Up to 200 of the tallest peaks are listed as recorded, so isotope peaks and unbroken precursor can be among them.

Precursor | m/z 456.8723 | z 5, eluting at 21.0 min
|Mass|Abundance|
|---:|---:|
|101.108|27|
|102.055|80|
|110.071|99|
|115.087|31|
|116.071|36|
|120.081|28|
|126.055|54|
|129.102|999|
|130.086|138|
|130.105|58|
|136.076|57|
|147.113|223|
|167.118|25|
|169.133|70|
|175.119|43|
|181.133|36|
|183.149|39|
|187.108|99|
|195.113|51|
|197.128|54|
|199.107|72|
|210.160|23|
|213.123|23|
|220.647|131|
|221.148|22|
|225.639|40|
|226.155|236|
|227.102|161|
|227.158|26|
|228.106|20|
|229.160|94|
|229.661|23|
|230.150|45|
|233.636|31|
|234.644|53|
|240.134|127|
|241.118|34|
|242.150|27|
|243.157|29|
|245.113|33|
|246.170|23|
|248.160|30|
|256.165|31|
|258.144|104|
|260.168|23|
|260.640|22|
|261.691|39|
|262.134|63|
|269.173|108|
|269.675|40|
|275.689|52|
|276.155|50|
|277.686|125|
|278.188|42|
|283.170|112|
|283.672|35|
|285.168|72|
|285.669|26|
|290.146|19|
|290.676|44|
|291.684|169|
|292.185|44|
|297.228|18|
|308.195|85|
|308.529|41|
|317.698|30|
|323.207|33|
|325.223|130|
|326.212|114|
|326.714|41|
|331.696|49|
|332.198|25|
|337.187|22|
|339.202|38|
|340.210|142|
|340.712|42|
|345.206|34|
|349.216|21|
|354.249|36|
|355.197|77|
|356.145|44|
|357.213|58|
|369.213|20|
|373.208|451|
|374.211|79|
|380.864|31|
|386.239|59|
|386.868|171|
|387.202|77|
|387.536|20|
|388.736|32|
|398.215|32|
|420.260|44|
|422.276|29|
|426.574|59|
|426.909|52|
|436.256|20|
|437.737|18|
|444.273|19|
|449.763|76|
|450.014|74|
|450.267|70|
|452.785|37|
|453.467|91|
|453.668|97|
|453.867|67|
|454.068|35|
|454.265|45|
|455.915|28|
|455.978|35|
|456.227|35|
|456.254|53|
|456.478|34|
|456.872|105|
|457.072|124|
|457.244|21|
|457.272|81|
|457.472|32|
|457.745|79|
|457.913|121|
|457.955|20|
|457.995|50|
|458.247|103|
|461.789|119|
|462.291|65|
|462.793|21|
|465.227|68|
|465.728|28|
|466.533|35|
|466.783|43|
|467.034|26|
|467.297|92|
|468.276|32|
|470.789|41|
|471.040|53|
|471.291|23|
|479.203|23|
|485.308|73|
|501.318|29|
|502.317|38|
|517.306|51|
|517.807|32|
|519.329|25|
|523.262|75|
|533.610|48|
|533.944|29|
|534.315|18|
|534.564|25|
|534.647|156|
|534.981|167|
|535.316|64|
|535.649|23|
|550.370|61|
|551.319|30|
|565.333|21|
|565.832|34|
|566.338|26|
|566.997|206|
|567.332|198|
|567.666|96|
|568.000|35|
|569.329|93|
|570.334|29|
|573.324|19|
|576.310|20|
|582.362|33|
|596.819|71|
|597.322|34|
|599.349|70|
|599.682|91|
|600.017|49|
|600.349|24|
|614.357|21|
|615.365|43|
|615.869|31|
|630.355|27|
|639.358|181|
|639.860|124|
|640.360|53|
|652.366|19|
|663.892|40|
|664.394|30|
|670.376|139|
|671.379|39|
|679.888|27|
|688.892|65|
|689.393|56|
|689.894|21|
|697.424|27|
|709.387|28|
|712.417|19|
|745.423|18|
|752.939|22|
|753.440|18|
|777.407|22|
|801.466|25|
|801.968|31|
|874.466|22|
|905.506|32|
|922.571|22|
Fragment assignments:
147.113  y1 +K
276.155  y2 +E
373.208  y3 +P
187.108  y3++
569.329  y5 +PV
285.168  y5++
697.424  y6 +K
349.216  y6++
922.571  y8 +PK
461.789  y8++
308.195  y8+++
639.358  y11++ +PEE
426.574  y11+++
688.892  y12++ +V
752.939  y13++ +K
801.466  y14++ +P
534.647  y14+++
566.997  y15+++ +P
599.349  y16+++ +P
258.144  b2 +KE
386.239  b3 +K
485.308  b4 +V
243.157  b4++
582.362  b5 +P
291.684  b5++
340.210  b6++ +P
388.736  b7++ +P
452.785  b8++ +K
502.317  b9++ +V
615.365  b11++ +PE
679.888  b12++ +E
129.102  y1-H2O
130.086  y1-NH3
355.197  y3-H2O
454.265  y4-H2O
551.319  y5-H2O
517.306  y9-H2O++
630.355  y11-H2O++
240.134  b2-H2O
241.118  b2-NH3
369.213  b3-NH3
467.297  b4-H2O
468.276  b4-NH3
234.644  b4-NH3++
565.333  b5-NH3
283.170  b5-NH3++
331.696  b6-NH3++
444.273  b8-NH3++
101.108  a1
230.150  a2
453.467  precursor-NH3^5
456.872  precursor^5
167.118  internal PP-CO
169.133  internal VP-CO
195.113  internal PP
197.128  internal VP
199.107  internal PE-CO
226.155  internal PK
227.102  internal PE
323.207  internal PPK
325.223  internal KVP
339.202  internal EKV-H2O
354.249  internal PKK
356.145  internal PEE
357.213  internal EKV
420.260  internal PPPK
422.276  internal KVPP
519.329  internal PPPKV
550.370  internal PKKPV
709.387  internal PEEPKK
102.055  Imm-E
130.105  y1-H2O isotope
227.158  internal PK isotope
228.106  internal PE isotope
283.672  b5-NH3++ isotope
285.669  y5++ isotope
292.185  b5++ isotope
308.529  y8+++ isotope
332.198  b6-NH3++ isotope
340.712  b6++ isotope
374.211  y3 isotope
426.909  y11+++ isotope
453.668  precursor-NH3^5 isotope
453.867  precursor-NH3^5 2nd isotope
454.068  precursor-NH3^5 3rd isotope
457.072  precursor^5 isotope
457.272  precursor^5 2nd isotope
457.472  precursor^5 3rd isotope
462.291  y8++ isotope
462.793  y8++ 2nd isotope
517.807  y9-H2O++ isotope
534.981  y14+++ isotope
535.316  y14+++ 2nd isotope
535.649  y14+++ 3rd isotope
567.332  y15+++ isotope
567.666  y15+++ 2nd isotope
568.000  y15+++ 3rd isotope
570.334  y5 isotope
599.682  y16+++ isotope
600.017  y16+++ 2nd isotope
600.349  y16+++ 3rd isotope
615.869  b11++ isotope
639.860  y11++ isotope
640.360  y11++ 2nd isotope
689.393  y12++ isotope
689.894  y12++ 2nd isotope
753.440  y13++ isotope
801.968  y14++ isotope
Proposed peptide: KEKVPPPKVPEEPKKPVPEK (prob. 99%)
Formula: C106H178N26O29
Theoretical neutral mass: 2279.3253 Da
Error: -0.1 ppm
Bond coverage: 15 of 19
Protein: Titin (TTN, Q8WZ42)
Protein's organism: Homo sapiens
Measured neutral mass: 2279.325 Da
Residues the ladder does not order: K1-E2, P10-E11, P13-K14, P16-V17

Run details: This one is from Homo sapiens. Proteins were digested with trypsin. Fragmentation technique: HCD.